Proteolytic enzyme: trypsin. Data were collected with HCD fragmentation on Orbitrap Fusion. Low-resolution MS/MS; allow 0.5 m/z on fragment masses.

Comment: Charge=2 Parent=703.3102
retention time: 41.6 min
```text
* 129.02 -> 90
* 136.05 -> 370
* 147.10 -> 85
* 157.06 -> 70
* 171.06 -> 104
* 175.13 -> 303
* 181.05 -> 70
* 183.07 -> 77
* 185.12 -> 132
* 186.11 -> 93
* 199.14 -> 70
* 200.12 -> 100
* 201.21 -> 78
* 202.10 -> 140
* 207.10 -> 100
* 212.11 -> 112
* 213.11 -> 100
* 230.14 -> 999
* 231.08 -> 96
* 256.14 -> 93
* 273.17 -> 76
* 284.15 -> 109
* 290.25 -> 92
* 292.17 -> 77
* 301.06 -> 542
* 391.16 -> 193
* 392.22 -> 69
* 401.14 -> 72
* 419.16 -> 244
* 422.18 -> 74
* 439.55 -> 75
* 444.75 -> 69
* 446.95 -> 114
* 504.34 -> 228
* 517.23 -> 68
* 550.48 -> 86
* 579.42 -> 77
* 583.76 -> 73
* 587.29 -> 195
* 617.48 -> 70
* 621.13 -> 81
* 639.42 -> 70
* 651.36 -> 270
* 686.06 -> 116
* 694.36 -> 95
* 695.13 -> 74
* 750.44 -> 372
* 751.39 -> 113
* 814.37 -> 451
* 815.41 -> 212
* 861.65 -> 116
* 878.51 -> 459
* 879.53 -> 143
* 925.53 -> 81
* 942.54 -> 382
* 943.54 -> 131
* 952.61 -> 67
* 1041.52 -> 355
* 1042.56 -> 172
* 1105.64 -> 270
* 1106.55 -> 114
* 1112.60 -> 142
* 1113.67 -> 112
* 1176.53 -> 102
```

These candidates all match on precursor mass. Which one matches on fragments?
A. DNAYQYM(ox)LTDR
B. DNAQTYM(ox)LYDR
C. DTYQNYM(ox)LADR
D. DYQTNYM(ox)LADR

A, namely DNAYQYM(ox)LTDR. How many b and y ions match? 11 for A, 6 for B, 4 for C and 4 for D.

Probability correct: 99%
Peaks accounted for: [(175.13, "y1"), (290.25, "y2"), (391.16, "y3"), (504.34, "y4"), (651.36, "y5"), (814.37, "y6"), (942.54, "y7"), (1105.64, "y8"), (1176.53, "y9"), (230.14, "b2"), (301.06, "b3"), (157.06, "y1-H2O"), (925.53, "y7-NH3"), (212.11, "b2-H2O"), (284.15, "b3-NH3"), (202.10, "a2"), (694.36, "precursor-H2O^2+"), (136.05, "immonium Y"), (392.22, "y3 13C"), (815.41, "y6 13C"), (943.54, "y7 13C"), (1106.55, "y8 13C")]